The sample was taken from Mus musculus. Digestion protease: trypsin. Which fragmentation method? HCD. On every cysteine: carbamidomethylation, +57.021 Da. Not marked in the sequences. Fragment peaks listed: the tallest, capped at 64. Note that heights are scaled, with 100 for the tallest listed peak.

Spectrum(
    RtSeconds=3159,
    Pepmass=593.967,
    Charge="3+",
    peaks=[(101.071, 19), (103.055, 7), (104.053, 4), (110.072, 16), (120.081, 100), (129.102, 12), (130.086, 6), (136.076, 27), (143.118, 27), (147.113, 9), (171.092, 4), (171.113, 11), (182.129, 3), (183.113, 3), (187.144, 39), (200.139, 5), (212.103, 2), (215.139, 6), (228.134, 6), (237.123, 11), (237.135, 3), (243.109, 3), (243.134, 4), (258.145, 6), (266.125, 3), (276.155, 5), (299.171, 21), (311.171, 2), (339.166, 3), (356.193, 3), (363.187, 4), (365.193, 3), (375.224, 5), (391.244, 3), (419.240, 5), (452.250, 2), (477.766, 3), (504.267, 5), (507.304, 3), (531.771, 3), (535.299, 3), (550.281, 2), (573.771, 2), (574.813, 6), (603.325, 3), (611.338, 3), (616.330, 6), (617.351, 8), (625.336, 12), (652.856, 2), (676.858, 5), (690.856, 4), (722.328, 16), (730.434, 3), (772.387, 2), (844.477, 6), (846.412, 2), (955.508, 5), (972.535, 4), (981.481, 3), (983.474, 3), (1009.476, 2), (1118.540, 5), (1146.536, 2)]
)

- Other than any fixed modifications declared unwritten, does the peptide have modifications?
  Negative.

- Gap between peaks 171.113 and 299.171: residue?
  A residue mass of 128.059, that of glutamine (Q), matches the observed gap of 128.058.

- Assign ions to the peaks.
  - 237.123: y2
- 171.113: b2
- 299.171: b3
- 535.299: b5
- 574.813: b10 2+
- 625.336: b11 2+
- 690.856: b12 2+
- 772.387: b13 2+
- 846.412: y14-NH3 2+
- 616.330: b11-H2O 2+
- 143.118: a2
- 507.304: a5
- 187.144: int TL-CO
- 200.139: int VQ-CO
- 215.139: int TL
- 228.134: int VQ
- 237.135: int VH
- 266.125: int HQ
- 365.193: int QVH
- 101.071: Q immonium
- 104.053: M immonium
- 110.072: H immonium
- 120.081: F immonium
- 136.076: Y immonium

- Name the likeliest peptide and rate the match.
  AVQVHQDTLRTMYFA
How sure: 0.99

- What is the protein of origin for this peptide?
  Protein argonaute-2 (Ago2, Q8CJG0), residues 846 to 860; number of other genes with the same peptide: 1.

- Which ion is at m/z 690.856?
  Peak m/z 690.856 -> b12 2+: the first 12 residues (AVQVHQDTLRTM), charge 2+.

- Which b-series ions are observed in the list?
  b2, b3, b5, b10, b11, b12 and b13.